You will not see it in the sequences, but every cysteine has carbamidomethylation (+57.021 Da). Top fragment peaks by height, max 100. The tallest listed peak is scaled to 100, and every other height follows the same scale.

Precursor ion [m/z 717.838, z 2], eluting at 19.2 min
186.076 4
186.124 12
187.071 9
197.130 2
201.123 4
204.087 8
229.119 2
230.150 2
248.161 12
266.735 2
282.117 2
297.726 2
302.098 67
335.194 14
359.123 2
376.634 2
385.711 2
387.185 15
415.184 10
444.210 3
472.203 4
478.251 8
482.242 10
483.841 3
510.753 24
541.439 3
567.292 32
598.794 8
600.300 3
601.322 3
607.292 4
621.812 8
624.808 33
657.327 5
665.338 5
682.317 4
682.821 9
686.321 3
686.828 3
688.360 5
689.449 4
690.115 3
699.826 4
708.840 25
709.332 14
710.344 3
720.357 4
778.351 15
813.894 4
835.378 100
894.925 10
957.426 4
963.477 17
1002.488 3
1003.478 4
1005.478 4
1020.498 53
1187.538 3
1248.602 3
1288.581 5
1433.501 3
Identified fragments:
248.161	y2
335.194	y3
478.251	y4
607.292	y5
778.351	y7
835.378	y8
963.477	y9
482.242	y9^2
1020.498	y10
510.753	y10^2
567.292	y11^2
1248.602	y12
624.808	y12^2
682.317	y13^2
187.071	b2
302.098	b3
415.184	b4
472.203	b5
600.300	b6
657.327	b7
957.426	b10
1288.581	b13
230.150	y2-H2O
1002.488	y10-H2O
1003.478	y10-NH3
387.185	a4
444.210	a5
708.840	precursor-H2O^2
709.332	precursor-NH3^2
186.124	int GK
201.123	int DL-CO
229.119	int DL
Call: ADDLGKGGNEE(+14.02)STK
Certainty: 90%
PTMs: methylation on E11 | Monoisotopic mass: 1433.6634 Da | Bonds covered: 12 of 13 | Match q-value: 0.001 | Source protein: Superoxide dismutase [Cu-Zn] (SOD1, P00441) | Location: 124-137 | Neutral mass: 1433.661 Da | Order not fixed by the main ion series: G8-N9

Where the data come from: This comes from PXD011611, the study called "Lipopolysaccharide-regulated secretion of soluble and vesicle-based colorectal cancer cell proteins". Species of origin: Homo sapiens. The sample was digested using trypsin. Data were collected with HCD fragmentation on Q Exactive.